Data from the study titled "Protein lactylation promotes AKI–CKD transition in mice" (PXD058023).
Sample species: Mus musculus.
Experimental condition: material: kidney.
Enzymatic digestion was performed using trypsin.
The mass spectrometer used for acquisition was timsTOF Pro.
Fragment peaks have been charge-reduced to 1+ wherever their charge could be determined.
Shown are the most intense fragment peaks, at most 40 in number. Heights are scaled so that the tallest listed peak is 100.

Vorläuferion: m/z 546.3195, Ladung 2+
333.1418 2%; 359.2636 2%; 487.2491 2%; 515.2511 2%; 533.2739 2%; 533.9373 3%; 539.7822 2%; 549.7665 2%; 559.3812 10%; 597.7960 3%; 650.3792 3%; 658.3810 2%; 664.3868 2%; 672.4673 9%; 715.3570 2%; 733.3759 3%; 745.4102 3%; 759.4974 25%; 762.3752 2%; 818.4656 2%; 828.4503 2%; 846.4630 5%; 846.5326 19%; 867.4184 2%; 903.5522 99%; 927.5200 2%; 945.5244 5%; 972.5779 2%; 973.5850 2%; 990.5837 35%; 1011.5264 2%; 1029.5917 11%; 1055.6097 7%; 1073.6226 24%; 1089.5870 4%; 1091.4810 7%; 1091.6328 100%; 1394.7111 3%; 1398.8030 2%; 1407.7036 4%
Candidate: TSGSSIK[Lactyl]IVK
Confidence in the match: 90%
Mods: lactylation on K7; Theoretical neutral mass: 1090.6234 Da; Explained intensity: 78%; Backbone bonds with an ion: 9 of 9; From protein: ATP synthase F(1) complex subunit epsilon, mitochondrial (Atp5f1e, P56382); Location: 38-47; Neutral mass: 1090.624 Da; Stretches of unproven order: none
Ions assigned: 333.1418 b4; 359.2636 y3; 515.2511 b6-H2O; 559.3812 y4; 672.4673 y5; 715.3570 b7-H2O; 733.3759 b7; 759.4974 y6; 818.4656 a8; 828.4503 b8-H2O; 846.4630 b8; 846.5326 y7; 903.5522 y8; 927.5200 b9-H2O; 945.5244 b9; 972.5779 y9-H2O; 973.5850 y9-H2O iso1; 990.5837 y9; 1091.6328 parent